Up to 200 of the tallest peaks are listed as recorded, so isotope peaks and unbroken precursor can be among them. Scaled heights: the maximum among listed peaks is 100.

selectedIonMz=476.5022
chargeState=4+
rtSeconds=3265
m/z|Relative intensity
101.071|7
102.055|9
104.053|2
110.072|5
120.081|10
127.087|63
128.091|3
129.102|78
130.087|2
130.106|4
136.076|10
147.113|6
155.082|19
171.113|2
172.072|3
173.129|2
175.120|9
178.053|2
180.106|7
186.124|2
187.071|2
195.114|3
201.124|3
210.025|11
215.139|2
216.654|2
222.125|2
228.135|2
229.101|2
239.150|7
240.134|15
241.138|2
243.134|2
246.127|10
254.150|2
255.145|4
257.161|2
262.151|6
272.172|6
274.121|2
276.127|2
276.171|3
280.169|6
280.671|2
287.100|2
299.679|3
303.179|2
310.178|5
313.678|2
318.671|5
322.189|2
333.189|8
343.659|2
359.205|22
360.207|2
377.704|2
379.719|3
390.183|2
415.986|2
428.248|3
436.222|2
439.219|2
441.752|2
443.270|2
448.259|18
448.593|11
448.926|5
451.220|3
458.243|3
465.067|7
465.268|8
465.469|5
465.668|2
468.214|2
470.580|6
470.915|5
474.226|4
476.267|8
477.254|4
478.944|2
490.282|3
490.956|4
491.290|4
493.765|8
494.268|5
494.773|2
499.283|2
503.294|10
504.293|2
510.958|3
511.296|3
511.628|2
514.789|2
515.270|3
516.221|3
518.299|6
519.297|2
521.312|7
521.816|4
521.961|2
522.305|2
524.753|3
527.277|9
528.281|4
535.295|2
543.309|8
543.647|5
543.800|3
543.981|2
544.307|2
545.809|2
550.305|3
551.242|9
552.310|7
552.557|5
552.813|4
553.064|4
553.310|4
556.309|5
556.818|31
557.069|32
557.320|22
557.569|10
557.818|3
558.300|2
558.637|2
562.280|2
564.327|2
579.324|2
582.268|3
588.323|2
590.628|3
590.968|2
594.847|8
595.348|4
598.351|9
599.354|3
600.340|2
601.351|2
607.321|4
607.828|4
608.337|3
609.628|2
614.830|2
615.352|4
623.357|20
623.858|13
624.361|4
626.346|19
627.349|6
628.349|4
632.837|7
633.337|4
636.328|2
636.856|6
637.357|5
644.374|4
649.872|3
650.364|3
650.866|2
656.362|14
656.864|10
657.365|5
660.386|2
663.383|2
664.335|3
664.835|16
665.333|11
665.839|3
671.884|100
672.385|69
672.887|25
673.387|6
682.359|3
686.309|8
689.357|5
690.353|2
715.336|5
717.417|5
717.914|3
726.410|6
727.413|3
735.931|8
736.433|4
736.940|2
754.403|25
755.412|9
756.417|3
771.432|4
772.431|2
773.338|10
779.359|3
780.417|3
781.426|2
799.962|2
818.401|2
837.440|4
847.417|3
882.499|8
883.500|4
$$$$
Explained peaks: 175.120 [y1 +R], 262.151 [y2 +S], 333.189 [y3 +A], 503.294 [y5 +GL], 689.357 [y7 +GE], 818.401 [y8 +E], 524.753 [y10 2+ +MV], 127.087 [b3 3+ +HKL], 564.327 [b5 +AN], 379.719 [b7 2+ +PP], 428.248 [b8 2+ +P], 493.765 [b9 2+ +M], 636.328 [b12 2+ +VEG], 322.189 [b6-H2O 2+], 102.055 [immonium E], 104.053 [immonium M], 110.072 [immonium H], 494.268 [b9 2+ M+1], 494.773 [b9 2+ M+2], 504.293 [y5 M+1]
Top hit: HKLANPPPMVEGEGLASR (prob. 90%)
Mods: none; Chemical formula: C82H135N25O25S; Precursor error: +0.8 ppm; Intensity explained: 11%; Observed mass: 1901.980 Da; Order not shown by the fragments: H1-L3, A4-N5, G14-L15

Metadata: Species: Mus musculus. The sample: genotype: wild type; health: healthy. The proteins were cleaved with trypsin. The measurements used Q Exactive HF-X as the mass spectrometer and HCD for fragmentation.